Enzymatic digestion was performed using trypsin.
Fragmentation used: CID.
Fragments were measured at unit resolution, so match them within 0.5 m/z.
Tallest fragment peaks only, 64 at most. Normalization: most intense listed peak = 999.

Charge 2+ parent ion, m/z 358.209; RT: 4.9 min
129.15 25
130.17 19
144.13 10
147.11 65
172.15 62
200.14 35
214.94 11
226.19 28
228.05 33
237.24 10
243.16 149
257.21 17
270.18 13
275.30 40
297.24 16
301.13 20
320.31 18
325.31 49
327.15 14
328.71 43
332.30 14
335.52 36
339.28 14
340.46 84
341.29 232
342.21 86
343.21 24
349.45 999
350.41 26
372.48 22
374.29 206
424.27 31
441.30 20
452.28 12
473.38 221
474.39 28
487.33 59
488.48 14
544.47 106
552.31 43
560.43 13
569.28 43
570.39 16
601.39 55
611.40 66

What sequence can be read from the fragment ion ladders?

The precursor at m/z 358.209, charge 2+, has a neutral mass of 714.403 Da.

y series, C-terminal residue first, counted from water plus a proton (19.018):
y1 147.11: +128.09 = K/Q
y2 275.30: +128.19 = K/Q
y3 374.29: +98.99 = V
y4 473.38: +99.09 = V
y5 544.47: +71.09 = A
y6 601.39: +56.92 = G
Remaining mass between the last y ion and MH+: 114.02 = N

b series from the N-terminal end, starting value H+ (1.007):
b2 172.15: +171.14 = a gap that may be G + N (this step gives no order)
b3 243.16: +71.01 = A
b5 441.30: +198.14 = a gap that may be P + T, or V + V (this step gives no order)
b6 569.28: +127.98 = K/Q
Remaining mass between the last b ion and MH+ - H2O: 128.12 = K/Q

The spectrum matches NGAVVQK, whose calculated mass is 714.402 Da. The ladders do not distinguish K from Q.

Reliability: 99%
Fragment matches: 129.15 (y1-H2O) | 147.11 (y1) | 172.15 (b2) | 226.19 (b3-NH3) | 243.16 (b3) | 275.30 (y2) | 349.45 (prec-H2O 2+) | 374.29 (y3) | 424.27 (b5-NH3) | 441.30 (b5) | 473.38 (y4) | 474.39 (y4 isotope) | 544.47 (y5) | 552.31 (b6-NH3) | 569.28 (b6) | 570.39 (b6 isotope) | 601.39 (y6)